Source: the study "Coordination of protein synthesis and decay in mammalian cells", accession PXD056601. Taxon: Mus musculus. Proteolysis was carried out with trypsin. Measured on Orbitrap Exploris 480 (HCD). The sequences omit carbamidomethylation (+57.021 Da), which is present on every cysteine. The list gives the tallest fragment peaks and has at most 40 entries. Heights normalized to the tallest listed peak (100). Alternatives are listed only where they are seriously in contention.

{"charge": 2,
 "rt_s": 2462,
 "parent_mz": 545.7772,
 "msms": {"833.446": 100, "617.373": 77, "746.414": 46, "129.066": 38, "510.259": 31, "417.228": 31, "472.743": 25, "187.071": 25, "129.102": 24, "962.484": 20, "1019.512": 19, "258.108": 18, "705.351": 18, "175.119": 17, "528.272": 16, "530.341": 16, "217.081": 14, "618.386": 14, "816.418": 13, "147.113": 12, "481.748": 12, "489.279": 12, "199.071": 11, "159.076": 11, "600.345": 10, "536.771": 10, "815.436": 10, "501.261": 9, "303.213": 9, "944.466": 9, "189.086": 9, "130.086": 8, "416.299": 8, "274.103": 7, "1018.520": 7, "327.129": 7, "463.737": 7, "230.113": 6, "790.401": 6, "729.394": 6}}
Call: AGESESNLRK 99%
Matched intensity: 85%
Cleavages seen: 9 of 9
Protein match: Transitional endoplasmic reticulum ATPase (Vcp, Q01853)
Measured neutral mass: 1089.540 Da
Cleavage: one end was not made by the enzyme
Order not fixed by the main ion series: none
What each peak is: y1 +K (147.113); y2 +R (303.213); y3 +L (416.299); y4 +N (530.341); y5 +S (617.373); y6 +E (746.414); y7 +S (833.446); y7 2+ (417.228); y8 +E (962.484); y8 2+ (481.748); y9 +G (1019.512); y9 2+ (510.259); b2 +AG (129.066); b3 +E (258.108); y1-H2O (129.102); y1-NH3 (130.086); y5-NH3 (600.345); y6-NH3 (729.394); y7-H2O (815.436); y7-NH3 (816.418); y8-H2O 2+ (472.743); b4-H2O (327.129); a3 (230.113); precursor-H2O 2+ (536.771); int. GE-CO (159.076); int. GE (187.071); int. ES-CO (189.086); int. ES-H2O (199.071); int. ES (217.081); int. GES (274.103)